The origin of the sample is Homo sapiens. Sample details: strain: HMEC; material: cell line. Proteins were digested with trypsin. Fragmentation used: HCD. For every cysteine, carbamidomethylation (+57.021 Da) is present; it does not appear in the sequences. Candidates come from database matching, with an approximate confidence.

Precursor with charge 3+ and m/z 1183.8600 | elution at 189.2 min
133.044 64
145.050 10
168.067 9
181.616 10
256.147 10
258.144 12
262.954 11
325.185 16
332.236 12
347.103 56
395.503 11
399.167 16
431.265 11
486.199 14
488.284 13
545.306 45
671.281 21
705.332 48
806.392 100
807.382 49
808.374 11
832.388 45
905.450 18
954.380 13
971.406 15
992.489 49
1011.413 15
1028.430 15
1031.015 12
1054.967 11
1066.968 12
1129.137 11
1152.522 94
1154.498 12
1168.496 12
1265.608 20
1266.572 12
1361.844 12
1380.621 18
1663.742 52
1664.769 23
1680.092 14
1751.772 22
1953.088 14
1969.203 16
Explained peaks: 133.044 imm C(cam), 258.144 y2-NH3, 347.103 int DAC, 399.167 int PWD, 431.265 y4, 486.199 int SPWD, 488.284 y5, 545.306 y6, 705.332 y7, 806.392 y8, 807.382 b15++, 832.388 y15++, 905.450 y9, 992.489 y10, 1152.522 y11, 1265.608 y12, 1380.621 y13, 1663.742 y15
Top hit: ACKKDACPIN[+0.9840]GGWGPWSPWDICSVTCGGGVQK
Confidence: 0.85
Mods: deamidation on N10
Monoisotopic mass: 3548.5734 Da
Matched intensity: 67%
Bond coverage: 12 of 31
Protein: Thrombospondin-1 (THBS1, P07996)
Species: Homo sapiens
Precursor neutral mass: 3548.558 Da
Order not fixed by the main ion series: A1-P15, W16-S17, P18-W19, G29-K32